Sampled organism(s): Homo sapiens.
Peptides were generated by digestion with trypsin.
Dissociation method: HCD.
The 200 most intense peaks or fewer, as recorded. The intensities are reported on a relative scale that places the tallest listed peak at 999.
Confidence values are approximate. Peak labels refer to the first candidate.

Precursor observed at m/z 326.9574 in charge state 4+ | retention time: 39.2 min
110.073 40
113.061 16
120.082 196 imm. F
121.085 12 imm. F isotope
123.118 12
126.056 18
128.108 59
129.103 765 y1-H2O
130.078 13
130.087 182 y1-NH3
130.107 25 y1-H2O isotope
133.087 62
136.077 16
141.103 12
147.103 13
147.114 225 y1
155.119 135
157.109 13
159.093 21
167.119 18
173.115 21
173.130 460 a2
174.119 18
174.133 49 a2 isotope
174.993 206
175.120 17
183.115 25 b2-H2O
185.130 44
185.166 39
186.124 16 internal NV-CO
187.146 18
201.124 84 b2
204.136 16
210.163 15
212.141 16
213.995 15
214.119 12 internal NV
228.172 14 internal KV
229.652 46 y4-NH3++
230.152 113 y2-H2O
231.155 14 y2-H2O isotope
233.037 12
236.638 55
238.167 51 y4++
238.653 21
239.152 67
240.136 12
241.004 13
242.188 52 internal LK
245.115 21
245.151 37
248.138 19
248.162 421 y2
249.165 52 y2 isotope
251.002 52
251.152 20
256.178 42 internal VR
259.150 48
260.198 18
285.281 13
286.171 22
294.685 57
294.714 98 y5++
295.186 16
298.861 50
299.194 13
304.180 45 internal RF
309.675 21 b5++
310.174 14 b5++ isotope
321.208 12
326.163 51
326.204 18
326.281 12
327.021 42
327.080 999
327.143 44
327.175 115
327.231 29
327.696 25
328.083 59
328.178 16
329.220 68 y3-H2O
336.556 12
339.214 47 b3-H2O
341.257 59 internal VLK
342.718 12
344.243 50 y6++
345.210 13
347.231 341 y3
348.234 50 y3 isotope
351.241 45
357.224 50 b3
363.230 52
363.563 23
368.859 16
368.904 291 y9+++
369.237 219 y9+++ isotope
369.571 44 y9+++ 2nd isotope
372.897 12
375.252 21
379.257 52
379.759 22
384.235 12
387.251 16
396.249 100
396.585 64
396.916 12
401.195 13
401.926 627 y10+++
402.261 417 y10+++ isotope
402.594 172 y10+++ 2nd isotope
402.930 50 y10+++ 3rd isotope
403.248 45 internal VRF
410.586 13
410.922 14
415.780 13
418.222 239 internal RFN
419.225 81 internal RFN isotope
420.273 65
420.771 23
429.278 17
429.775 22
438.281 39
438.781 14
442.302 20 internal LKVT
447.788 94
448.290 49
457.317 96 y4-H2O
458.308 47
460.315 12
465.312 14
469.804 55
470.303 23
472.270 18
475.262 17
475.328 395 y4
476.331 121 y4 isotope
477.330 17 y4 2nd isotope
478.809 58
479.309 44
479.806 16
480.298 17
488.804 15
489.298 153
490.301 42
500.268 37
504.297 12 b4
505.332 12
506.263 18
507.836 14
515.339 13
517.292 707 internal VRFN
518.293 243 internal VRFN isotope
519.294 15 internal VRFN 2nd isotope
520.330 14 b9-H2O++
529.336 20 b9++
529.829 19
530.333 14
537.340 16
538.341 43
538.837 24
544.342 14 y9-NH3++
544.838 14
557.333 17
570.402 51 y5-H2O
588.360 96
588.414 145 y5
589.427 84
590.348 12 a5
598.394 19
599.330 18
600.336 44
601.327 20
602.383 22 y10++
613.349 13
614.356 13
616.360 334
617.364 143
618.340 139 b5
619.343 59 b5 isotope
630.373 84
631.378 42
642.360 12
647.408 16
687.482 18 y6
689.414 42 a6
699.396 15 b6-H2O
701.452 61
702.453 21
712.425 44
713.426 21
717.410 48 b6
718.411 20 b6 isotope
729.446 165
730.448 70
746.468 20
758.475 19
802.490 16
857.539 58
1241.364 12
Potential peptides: {"TVRFNVLKVTK": 0.99}
Elemental formula: C60H105N17O15
Mass error: +2.2 ppm
Explained intensity: 58%
Protein: Small ribosomal subunit protein uS17 (RPS11, P62280)
Protein positions: 137-147
Order taken from the database: none